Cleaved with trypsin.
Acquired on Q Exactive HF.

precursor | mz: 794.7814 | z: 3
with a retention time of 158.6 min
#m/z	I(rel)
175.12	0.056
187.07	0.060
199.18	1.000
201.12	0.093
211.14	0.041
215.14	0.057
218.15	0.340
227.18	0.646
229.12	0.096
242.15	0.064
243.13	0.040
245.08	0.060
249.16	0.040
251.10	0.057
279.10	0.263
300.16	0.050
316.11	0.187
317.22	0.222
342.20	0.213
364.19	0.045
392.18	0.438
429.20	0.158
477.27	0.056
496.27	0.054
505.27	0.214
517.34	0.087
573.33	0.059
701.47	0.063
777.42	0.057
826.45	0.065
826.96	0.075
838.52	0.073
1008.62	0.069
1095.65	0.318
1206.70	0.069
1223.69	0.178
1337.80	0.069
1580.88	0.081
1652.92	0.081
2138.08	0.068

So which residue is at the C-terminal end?
That is lysine (K).

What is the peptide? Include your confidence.
LIYDLLADELQSGLHALSIVAK
Reliability: 98%
Could also be: none in contention

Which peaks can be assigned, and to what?
187.07 → internal-AD
199.18 → a2
201.12 → y2-NH3
215.14 → internal-EL-CO
218.15 → y2
227.18 → b2
229.12 → internal-DL
242.15 → internal-LQ
243.13 → internal-EL
245.08 → internal-DE
251.10 → internal-YD-CO
279.10 → internal-YD
300.16 → internal-LAD
316.11 → internal-ADE
317.22 → y3
342.20 → internal-DLL
392.18 → internal-IYD
429.20 → internal-LADE
477.27 → a4
505.27 → b4
517.34 → y5
701.47 → y7
826.45 → y16^2
826.96 → y16^2 13C
838.52 → y8
1008.62 → y10
1095.65 → y11
1206.70 → y12-NH3
1223.69 → y12
1580.88 → y15

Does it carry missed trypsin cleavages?
It has none.

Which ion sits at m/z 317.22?
The peak at m/z 317.22 comes from y3, that is, the last 3 residues (VAK), charge 1+.

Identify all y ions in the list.
y2, y3, y5, y7, y8, y10, y11, y12, y15 and y16.

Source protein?
BolA-like protein (LOC100818493, Q84ZV2), residues 74 to 95.